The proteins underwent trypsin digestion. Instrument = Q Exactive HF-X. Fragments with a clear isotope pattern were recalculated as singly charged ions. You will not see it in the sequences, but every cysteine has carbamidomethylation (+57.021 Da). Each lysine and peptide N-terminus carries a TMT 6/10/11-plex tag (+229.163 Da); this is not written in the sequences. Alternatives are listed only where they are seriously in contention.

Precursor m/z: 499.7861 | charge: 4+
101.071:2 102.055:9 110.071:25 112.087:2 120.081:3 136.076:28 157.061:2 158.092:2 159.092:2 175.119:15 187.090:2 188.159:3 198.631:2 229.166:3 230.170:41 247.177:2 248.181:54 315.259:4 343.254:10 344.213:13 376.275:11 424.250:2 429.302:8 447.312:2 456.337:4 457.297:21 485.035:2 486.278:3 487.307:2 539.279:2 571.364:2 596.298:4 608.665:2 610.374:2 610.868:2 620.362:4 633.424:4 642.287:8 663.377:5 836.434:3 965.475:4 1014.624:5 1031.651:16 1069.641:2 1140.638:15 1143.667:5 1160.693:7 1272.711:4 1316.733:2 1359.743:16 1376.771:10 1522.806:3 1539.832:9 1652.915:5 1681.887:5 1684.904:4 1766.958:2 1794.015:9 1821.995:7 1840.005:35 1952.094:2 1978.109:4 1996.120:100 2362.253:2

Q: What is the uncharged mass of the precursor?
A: Take the m/z, subtract 1.00728, multiply what remains by 4, and you get 1995.115 Da.

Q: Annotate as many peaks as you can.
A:
* 175.119 = y1
* 633.424 = y3
* 1031.651 = y6
* 1160.693 = y7
* 1376.771 = y9
* 1539.832 = y10
* 1652.915 = y11
* 344.213 = b1
* 457.297 = b2
* 620.362 = b3
* 836.434 = b5
* 965.475 = b6
* 1821.995 = b11
* 158.092 = y1-17
* 1014.624 = y6-17
* 1143.667 = y7-17
* 1272.711 = y8-17
* 1359.743 = y9-17
* 1522.806 = y10-17
* 429.302 = a2
* 1794.015 = a11
* 1996.120 = precursor
* 102.055 = imm. E
* 112.087 = imm. R-17
* 136.076 = imm. Y
* 230.170 = intact tag

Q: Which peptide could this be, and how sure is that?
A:
1. NIYSEELRETKR, very high, 99%

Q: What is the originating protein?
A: Prelamin-A/C (LMNA, P02545), residues 209 to 220.

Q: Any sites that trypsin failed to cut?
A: Yes, 2: after R8 and K11.

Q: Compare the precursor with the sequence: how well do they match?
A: The calculated m/z is 499.7861, so the error is -0.1 ppm.